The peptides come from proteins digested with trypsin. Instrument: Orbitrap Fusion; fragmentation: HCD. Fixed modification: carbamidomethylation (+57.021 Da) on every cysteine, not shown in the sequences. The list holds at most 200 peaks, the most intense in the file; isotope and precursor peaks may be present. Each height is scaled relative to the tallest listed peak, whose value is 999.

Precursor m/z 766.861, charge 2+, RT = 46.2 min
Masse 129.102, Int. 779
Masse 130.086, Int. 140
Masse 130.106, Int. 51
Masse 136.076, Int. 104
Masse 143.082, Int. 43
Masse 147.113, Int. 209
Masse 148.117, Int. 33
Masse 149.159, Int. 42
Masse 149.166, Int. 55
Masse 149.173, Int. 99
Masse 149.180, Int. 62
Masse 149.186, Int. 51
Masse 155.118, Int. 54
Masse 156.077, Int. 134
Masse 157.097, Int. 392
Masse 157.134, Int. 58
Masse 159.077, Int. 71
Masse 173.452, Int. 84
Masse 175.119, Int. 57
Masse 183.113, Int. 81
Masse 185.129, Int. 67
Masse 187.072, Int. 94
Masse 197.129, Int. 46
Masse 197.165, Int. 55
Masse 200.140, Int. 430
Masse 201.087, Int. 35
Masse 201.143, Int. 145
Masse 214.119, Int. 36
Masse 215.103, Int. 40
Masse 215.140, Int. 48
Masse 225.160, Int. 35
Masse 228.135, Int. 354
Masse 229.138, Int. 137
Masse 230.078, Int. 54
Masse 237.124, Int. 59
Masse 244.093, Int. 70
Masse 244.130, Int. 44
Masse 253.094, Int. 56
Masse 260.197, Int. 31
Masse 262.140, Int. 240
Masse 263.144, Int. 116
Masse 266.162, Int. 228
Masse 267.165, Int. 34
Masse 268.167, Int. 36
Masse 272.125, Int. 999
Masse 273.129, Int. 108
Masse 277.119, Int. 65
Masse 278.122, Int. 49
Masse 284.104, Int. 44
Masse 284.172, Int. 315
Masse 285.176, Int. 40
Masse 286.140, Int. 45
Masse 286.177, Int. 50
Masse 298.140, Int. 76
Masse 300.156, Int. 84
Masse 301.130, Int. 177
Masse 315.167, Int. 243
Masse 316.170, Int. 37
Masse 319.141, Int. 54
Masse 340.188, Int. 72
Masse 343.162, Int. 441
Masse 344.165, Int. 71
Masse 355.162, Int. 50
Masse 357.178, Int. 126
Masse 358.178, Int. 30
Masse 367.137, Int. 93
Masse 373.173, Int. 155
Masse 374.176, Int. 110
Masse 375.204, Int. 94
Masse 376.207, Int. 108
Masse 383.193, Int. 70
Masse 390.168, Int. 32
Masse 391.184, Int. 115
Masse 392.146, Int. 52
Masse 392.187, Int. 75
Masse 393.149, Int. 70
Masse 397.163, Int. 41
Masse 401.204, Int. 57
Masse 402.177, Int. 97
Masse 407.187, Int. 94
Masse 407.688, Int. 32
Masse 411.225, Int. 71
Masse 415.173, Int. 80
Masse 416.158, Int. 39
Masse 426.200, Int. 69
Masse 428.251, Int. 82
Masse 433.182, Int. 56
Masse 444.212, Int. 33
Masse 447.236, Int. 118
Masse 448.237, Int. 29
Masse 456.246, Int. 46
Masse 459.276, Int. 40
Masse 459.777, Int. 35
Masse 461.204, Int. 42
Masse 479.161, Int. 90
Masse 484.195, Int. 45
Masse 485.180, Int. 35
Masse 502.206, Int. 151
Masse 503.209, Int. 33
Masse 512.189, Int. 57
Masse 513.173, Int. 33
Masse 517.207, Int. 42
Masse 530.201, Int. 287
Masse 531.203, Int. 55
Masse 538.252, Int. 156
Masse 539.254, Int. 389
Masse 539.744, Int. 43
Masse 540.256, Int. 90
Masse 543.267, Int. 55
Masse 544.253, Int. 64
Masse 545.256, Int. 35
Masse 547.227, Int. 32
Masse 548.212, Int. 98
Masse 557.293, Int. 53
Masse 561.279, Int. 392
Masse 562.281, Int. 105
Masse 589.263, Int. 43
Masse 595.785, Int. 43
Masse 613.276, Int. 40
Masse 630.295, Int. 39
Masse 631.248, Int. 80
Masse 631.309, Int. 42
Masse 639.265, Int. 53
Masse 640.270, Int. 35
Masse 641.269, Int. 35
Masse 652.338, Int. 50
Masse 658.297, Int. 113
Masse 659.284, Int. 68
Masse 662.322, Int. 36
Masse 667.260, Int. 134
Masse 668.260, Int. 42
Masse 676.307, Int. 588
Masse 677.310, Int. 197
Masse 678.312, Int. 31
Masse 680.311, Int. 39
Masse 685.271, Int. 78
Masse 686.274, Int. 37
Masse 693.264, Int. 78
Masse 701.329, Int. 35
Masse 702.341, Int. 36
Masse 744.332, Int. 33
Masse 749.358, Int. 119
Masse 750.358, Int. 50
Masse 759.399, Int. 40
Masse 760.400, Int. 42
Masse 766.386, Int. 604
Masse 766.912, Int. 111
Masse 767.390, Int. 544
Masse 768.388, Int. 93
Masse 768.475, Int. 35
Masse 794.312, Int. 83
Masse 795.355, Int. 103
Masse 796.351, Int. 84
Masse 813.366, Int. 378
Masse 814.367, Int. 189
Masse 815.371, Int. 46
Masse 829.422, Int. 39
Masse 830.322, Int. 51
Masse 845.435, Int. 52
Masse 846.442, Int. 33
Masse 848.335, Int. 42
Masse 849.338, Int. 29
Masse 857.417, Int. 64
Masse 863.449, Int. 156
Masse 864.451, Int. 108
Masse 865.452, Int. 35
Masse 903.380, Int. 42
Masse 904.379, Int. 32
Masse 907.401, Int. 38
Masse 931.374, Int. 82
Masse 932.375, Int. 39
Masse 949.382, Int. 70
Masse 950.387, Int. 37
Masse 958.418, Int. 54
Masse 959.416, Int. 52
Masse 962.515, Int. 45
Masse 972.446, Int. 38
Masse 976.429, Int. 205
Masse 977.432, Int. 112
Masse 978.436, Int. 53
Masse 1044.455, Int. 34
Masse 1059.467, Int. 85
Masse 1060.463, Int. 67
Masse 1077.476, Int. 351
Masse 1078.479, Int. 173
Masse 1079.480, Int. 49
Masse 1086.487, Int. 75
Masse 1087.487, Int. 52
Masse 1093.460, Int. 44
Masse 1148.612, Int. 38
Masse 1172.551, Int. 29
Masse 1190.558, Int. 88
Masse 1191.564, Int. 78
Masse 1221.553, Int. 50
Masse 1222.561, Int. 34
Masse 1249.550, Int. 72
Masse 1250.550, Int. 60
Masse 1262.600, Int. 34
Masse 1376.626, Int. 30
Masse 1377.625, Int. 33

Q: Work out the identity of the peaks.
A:
  272.13 b3+
  129.10 a2+
  676.31 y5+
  343.16 b4+
  561.28 y4+
  157.10 b2+
  813.37 y6+
  1077.48 y8+
  284.17 y2+
  530.20 YHN[+0.9840]N internal
  315.17 a4+
  266.16 y2-H2O+
  147.11 y1+
  976.43 y7+
  677.31 y5+ 13C
  814.37 y6+ 13C
  301.13 YH internal
  1078.48 y8+ 13C
  130.09 y1-NH3+
  447.24 y3+
  977.43 y7+ 13C
  273.13 b3+ 13C
  562.28 y4+ 13C
  136.08 Imm-Y
  402.18 TYH internal
  187.07 DA internal
  407.19 y6++
  367.14 HN[+0.9840]N internal
  1190.56 y9+
  1059.47 y8-H2O+
  300.16 DAL internal
  428.25 a5+
  415.17 NYH internal
  1191.56 y9+ 13C
  1086.49 b10+
  1249.55 b11+
  159.08 DA-CO internal
  344.17 b4+ 13C
  659.28 y5-NH3+
  1060.46 y8-H2O+ 13C
  185.13 AL internal
  857.42 b8+
  544.25 y4-NH3+
  1250.55 b11+ 13C
  157.13 AL-CO internal
  401.20 DALT internal
  253.09 HN[+0.9840] internal
  531.20 YHN[+0.9840]N internal 13C
  543.27 y4-H2O+
  230.08 N[+0.9840]N internal
  978.44 y7+ 13C2
  557.29 b6+
  1087.49 b10+ 13C
  130.11 a2+ 13C
  286.18 ALT internal
  1221.55 a11+
  1079.48 y8+ 13C2
  215.14 LT internal
  197.13 LT-H2O internal
  456.25 b5+
  815.37 y6+ 13C2
  286.14 VDA internal
  244.13 a3+
  595.79 y9++
  517.21 TYHN[+0.9840] internal
  631.31 y10++
  285.18 y2+ 13C
  215.10 VD internal
  829.42 a8+
  416.16 YHN[+0.9840] internal
  972.45 b9+
  316.17 a4+ 13C
  268.17 ALT-H2O internal
  702.34 b7-H2O+
  545.26 y4-NH3+ 13C
  267.17 y2-H2O+ 13C
  1222.56 a11+ 13C
  148.12 y1+ 13C
  1377.63 y11+ 13C
  407.69 y6++ 13C
  678.31 y5+ 13C2
  1376.63 y11+
  1172.55 y9-H2O+
  448.24 y3+ 13C

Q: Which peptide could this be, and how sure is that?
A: GVDALTYHN[+0.9840]NYHK
Conf.: 0.99
Next best: none

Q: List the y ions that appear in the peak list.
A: y1, y2, y3, y4, y5, y6, y7, y8, y9, y10 and y11.